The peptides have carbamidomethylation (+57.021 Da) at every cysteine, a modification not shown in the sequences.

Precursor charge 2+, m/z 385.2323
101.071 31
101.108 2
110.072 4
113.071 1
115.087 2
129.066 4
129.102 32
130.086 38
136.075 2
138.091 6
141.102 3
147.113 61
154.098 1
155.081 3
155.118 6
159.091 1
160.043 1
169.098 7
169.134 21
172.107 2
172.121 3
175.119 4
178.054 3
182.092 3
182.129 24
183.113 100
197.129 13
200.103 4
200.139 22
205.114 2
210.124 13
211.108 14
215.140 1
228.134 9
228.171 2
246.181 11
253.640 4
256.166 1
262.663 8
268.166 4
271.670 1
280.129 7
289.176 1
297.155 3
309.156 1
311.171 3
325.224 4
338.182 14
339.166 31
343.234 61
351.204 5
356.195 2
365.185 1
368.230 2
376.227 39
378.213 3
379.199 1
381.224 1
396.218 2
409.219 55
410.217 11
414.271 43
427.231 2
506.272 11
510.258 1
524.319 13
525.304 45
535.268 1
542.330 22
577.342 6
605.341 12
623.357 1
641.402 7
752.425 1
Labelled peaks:
147.113 → y1
246.181 → y2
343.234 → y3
414.271 → y4
542.330 → y5
271.670 → y5²⁺
641.402 → y6
228.134 → b2
356.195 → b3
427.231 → b4
623.357 → b6
129.102 → y1-H2O
130.086 → y1-NH3
228.171 → y2-H2O
325.224 → y3-H2O
525.304 → y5-NH3
210.124 → b2-H2O
211.108 → b2-NH3
338.182 → b3-H2O
339.166 → b3-NH3
409.219 → b4-H2O
506.272 → b5-H2O
605.341 → b6-H2O
101.071 → a1
200.139 → a2
376.227 → p-H2O²⁺
141.102 → int(AP-CO)
169.098 → int(AP)
169.134 → int(PV-CO)
172.107 → int(QA-CO)
197.129 → int(PV)
200.103 → int(QA)
268.166 → int(APV)
297.155 → int(QAP)
101.108 → imm(K)
What it could be:
1) QVQAPVK (prob. 0.99)
Error: +0.9 ppm | Cleavages seen: 6 of 6 | Protein match: Protein-arginine deiminase type-4 (PADI4, Q9UM07) | Position in protein: 455-461

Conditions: The digestion used trypsin. The spectra come from Q Exactive, and fragmentation was by HCD.